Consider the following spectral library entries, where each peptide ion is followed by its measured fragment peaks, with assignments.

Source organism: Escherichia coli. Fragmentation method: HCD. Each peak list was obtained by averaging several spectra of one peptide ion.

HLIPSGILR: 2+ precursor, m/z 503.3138
70.066 : 19 imm. P, 71.375 : 3, 72.081 : 26, 74.061 : 4, 83.061 : 2,
84.045 : 6, 84.081 : 10, 86.097 : 56 imm. L/I, 87.056 : 2, 88.040 : 2,
101.071 : 4, 102.055 : 3, 104.053 : 4, 110.072 : 100 imm. H, 112.087 : 2 imm. R-NH3,
115.087 : 2, 120.081 : 20, 129.102 : 9, 130.086 : 5, 136.076 : 8,
138.066 : 8, 143.118 : 2 int(GI-CO), 147.113 : 7, 149.045 : 2, 158.092 : 4 y1-NH3,
166.061 : 2, 167.055 : 6, 169.133 : 2, 171.113 : 2 int(GI), 175.119 : 24 y1,
178.134 : 7, 183.113 : 2, 185.165 : 6, 187.144 : 2, 193.097 : 2,
197.128 : 2, 199.180 : 4, 201.123 : 8, 206.129 : 3, 213.087 : 2,
213.160 : 2, 223.155 : 76 a2, 229.118 : 2, 234.124 : 2, 242.113 : 2 int(PSG),
251.150 : 100 b2, 271.176 : 3 y2-NH3, 288.203 : 3 y2, 299.061 : 13, 318.228 : 2,
321.700 : 2 y6^2, 327.202 : 3, 344.976 : 4, 346.223 : 62 b3-H2O, 364.234 : 24 b3,
415.036 : 5, 440.286 : 2, 545.340 : 3 y5, 624.382 : 2 y6-H2O, 625.367 : 5 y6-NH3,
642.393 : 90 y6, 738.452 : 2 y7-NH3, 755.477 : 48 y7, 868.561 : 15 y8
Estimated confidence: 0.99

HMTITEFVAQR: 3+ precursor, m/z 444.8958
102.055 : 3 imm. E, 104.053 : 3 imm. M, 110.072 : 4 imm. H, 112.087 : 3 imm. R-NH3, 120.081 : 43 imm. F,
129.102 : 14, 130.050 : 2, 130.065 : 3, 136.076 : 6, 143.118 : 6 int(VA-CO),
147.113 : 4, 149.045 : 14, 155.081 : 3, 157.097 : 2, 157.134 : 3,
158.092 : 5 y1-NH3, 158.100 : 3, 159.091 : 5, 167.055 : 12, 171.113 : 5 int(VA),
175.119 : 63 y1, 185.129 : 4, 193.109 : 5, 200.103 : 3 int(AQ), 201.123 : 2,
203.121 : 7, 219.149 : 5, 223.063 : 3, 225.043 : 6, 228.126 : 4,
231.115 : 2, 269.106 : 14 b2, 269.124 : 3, 273.119 : 6, 286.151 : 4 y2-NH3,
287.135 : 9, 290.145 : 3, 303.179 : 5 y2, 303.214 : 5, 308.117 : 4,
324.987 : 4, 330.141 : 5, 339.177 : 4, 341.018 : 14, 342.997 : 4,
359.028 : 100, 370.153 : 7 b3, 374.215 : 37 y3, 381.184 : 4, 384.187 : 8,
410.166 : 3, 426.206 : 6, 427.193 : 30, 429.089 : 4, 465.229 : 4 b4-H2O,
473.283 : 20 y4, 483.239 : 3 b4, 566.276 : 6 b5-H2O, 620.351 : 14 y5, 695.318 : 5 b6-H2O,
713.328 : 6 b6, 731.381 : 2 y6-H2O, 749.393 : 3 y6, 761.360 : 8
Estimated confidence: 0.99

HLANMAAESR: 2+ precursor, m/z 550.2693
84.045 : 5 imm. E-H2O, 84.081 : 14, 86.097 : 22 imm. L/I, 91.058 : 4, 102.055 : 4 imm. E,
110.072 : 86 imm. H, 112.051 : 4, 129.102 : 19, 130.086 : 8, 136.062 : 11,
136.076 : 10, 138.066 : 8, 141.102 : 4, 147.113 : 11, 149.045 : 8,
158.092 : 5 y1-NH3, 159.113 : 16, 167.055 : 24, 171.076 : 4, 175.119 : 26 y1,
178.134 : 4, 187.108 : 14, 189.087 : 4, 199.180 : 5, 207.113 : 8,
209.140 : 9, 217.082 : 5, 221.084 : 20, 223.155 : 33 a2, 225.042 : 33,
237.134 : 8, 239.095 : 100, 251.150 : 27 b2, 252.063 : 6, 262.151 : 9 y2,
290.145 : 4, 295.103 : 19, 299.061 : 29, 303.220 : 6, 304.178 : 7 b3-H2O,
313.113 : 7, 354.156 : 8, 355.069 : 7, 369.121 : 19, 372.166 : 22,
384.187 : 4, 401.214 : 51, 433.708 : 21, 466.204 : 8, 471.234 : 4,
474.262 : 5, 485.344 : 5, 509.344 : 8, 545.344 : 10, 563.355 : 13,
576.237 : 4, 581.364 : 7, 630.284 : 16, 700.303 : 5, 729.352 : 21,
778.351 : 7 y7, 849.386 : 40 y8, 866.408 : 6, 962.471 : 12 y9
Estimated confidence: 0.99

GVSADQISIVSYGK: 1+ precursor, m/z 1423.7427
129.102 : 7 a2, 158.182 : 6, 158.197 : 11, 186.124 : 6 y2-H2O, 204.134 : 18 y2,
244.092 : 16 int(DQ), 244.130 : 7 b3, 274.103 : 19 int(SAD), 315.132 : 13 int(ADQ), 357.178 : 8 int(DQI),
367.197 : 20 y3, 381.214 : 7, 402.161 : 31 int(SADQ), 412.181 : 11, 428.216 : 7 int(ADQI),
430.192 : 15 b5, 447.220 : 6, 454.229 : 50 y4, 462.235 : 10, 479.263 : 7,
480.250 : 7, 487.252 : 9, 497.235 : 12, 539.282 : 9, 540.240 : 14,
541.229 : 7, 553.298 : 72 y5, 554.254 : 7, 558.252 : 28 b6, 572.270 : 8,
584.267 : 13, 595.274 : 8, 602.279 : 7, 612.295 : 10, 626.314 : 12,
627.274 : 10, 643.338 : 13 a7, 645.279 : 7, 653.325 : 21 b7-H2O, 654.309 : 11 b7-NH3,
666.382 : 37 y6, 671.336 : 43 b7, 697.349 : 12, 722.350 : 7, 723.330 : 10,
740.357 : 45 b8-H2O, 753.413 : 100 y7, 758.367 : 34 b8, 836.413 : 7, 839.428 : 10,
843.456 : 8 a9, 853.440 : 43 b9-H2O, 857.435 : 10, 866.499 : 21 y8, 871.449 : 23 b9,
952.507 : 17 b10-H2O, 970.518 : 20 b10, 977.532 : 8 y9-NH3, 994.553 : 23 y9, 1039.541 : 8 b11-H2O,
1057.552 : 7 b11, 1109.581 : 8 y10, 1267.655 : 12 y12, 1405.730 : 17 precursor-H2O
Estimated confidence: 0.99

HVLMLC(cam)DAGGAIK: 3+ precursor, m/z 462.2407
101.071 : 5, 104.053 : 18 imm. M, 110.072 : 57 imm. H, 115.087 : 7, 116.017 : 16,
120.081 : 38, 129.102 : 53 y1-H2O, 130.086 : 21 y1-NH3, 131.118 : 6, 133.043 : 88 imm. C(cam),
136.076 : 21, 141.066 : 6, 143.118 : 17, 147.113 : 40 y1, 149.045 : 7,
157.133 : 32 int(AI-CO), 159.076 : 14 int(DA-CO), 159.092 : 5, 171.113 : 14, 175.119 : 20,
185.056 : 7, 185.128 : 12 int(AI), 185.165 : 8, 187.071 : 7 int(DA), 187.144 : 31,
197.128 : 6, 201.123 : 9, 209.140 : 36 a2, 215.139 : 10, 229.129 : 6,
230.059 : 6, 237.134 : 51 b2, 242.186 : 6 y2-H2O, 244.092 : 6 int(DAG), 246.127 : 10,
257.124 : 16 int(AGGA), 260.197 : 22 y2, 270.108 : 7, 271.176 : 10, 276.065 : 15 int(C(cam)D),
288.203 : 6, 301.114 : 8 int(DAGG), 331.234 : 6 y3, 332.208 : 40 b3-H2O, 341.017 : 14,
342.214 : 6, 344.156 : 6, 350.218 : 75 b3, 359.028 : 68, 372.151 : 26,
382.190 : 7, 388.255 : 11 y4, 429.088 : 28, 445.277 : 48 y5, 453.264 : 15 a4,
481.259 : 100 b4, 495.274 : 7, 516.314 : 39 y6, 532.182 : 6, 566.348 : 12 a5,
594.342 : 34 b5, 631.340 : 55 y7, 791.370 : 21 y8, 869.399 : 7 b7
Estimated confidence: 0.99